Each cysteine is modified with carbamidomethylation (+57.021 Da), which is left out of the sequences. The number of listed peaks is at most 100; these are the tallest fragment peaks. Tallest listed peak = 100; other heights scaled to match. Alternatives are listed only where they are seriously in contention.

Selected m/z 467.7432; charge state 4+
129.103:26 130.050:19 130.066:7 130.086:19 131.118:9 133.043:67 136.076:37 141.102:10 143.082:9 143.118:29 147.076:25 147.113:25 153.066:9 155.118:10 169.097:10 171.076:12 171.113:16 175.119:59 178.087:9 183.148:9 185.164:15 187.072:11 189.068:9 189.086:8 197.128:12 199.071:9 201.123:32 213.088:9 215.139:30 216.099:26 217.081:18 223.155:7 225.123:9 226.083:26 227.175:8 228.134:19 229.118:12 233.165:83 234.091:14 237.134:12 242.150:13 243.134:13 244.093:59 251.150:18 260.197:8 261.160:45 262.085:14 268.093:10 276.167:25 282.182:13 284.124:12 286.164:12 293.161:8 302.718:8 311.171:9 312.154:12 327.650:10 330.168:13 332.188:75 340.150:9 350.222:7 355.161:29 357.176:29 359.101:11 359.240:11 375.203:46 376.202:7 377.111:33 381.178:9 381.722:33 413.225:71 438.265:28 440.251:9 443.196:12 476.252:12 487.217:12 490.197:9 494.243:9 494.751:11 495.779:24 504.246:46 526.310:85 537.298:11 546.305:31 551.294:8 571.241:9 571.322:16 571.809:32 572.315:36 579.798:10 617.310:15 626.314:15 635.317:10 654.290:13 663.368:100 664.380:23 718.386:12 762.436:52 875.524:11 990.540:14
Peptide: FLNEICTDIVHLHTR - confident
Molecular formula: C82H130N24O24S
Cleavages seen: 13 of 14
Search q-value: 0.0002
Source protein: ABC transporter domain-containing protein (abcf-3, Q20306)
Location: 391-405
Observed mass: 1866.944 Da
Residues the ladder does not order: F1-L2
Explained peaks: y1+ (175.119), y2+ (276.167), y3+ (413.225), y4+ (526.310), y5+ (663.368), y5++ (332.188), y6+ (762.436), y6++ (381.722), y7+ (875.524), y7++ (438.265), y8+ (990.540), y8++ (495.779), y9++ (546.305), y10++ (626.314), b2+ (261.160), b3+ (375.203), b4+ (504.246), y9-H2O++ (537.298), y10-H2O++ (617.310), b4-NH3+ (487.217), a2+ (233.165), a4+ (476.252), internal-TD-CO (189.086), internal-TD-H2O (199.071), internal-DI-CO (201.123), internal-EI-CO (215.139), internal-NE-CO (216.099), internal-TD (217.081), internal-HL-CO (223.155), internal-EI-H2O (225.123), internal-NE-H2O (226.083), internal-LN (228.134), internal-DI (229.118), internal-CT-CO (234.091), internal-VH (237.134), internal-EI (243.134), internal-NE (244.093), internal-HL (251.150), internal-CT (262.085), internal-TDI-H2O (312.154), internal-TDI (330.168), internal-IVH (350.222), internal-LNE (357.176), internal-CTD-H2O (359.101), internal-CTD (377.111), internal-ICTD (490.197), Imm-C(cam) (133.043)

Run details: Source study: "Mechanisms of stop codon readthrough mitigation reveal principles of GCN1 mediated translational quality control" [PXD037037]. The study's record names Caenorhabditis elegans and Homo sapiens. Proteins were cut into peptides with trypsin. Fragmentation by HCD; spectra measured on Q Exactive HF.